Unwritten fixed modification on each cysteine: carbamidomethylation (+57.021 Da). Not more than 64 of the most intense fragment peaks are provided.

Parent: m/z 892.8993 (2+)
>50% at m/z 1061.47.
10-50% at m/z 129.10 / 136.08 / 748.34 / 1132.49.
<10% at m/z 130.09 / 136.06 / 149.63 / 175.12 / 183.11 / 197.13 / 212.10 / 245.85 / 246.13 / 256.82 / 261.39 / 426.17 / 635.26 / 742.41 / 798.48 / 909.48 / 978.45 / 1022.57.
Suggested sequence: GGYFDLAPTDLGENCR (confidence 90%)
Chemical formula: C76H113N21O27S | Error: +0.3 ppm | Bond coverage: 5 of 15
Marked peaks:
1061.47	y9
748.34	y6
136.08	immonium Y
1132.49	y10
635.26	y5
426.17	internal YFD
175.12	y1

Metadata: Proteomics-type runs of Bacillus samples. Peptides were generated by digestion with trypsin.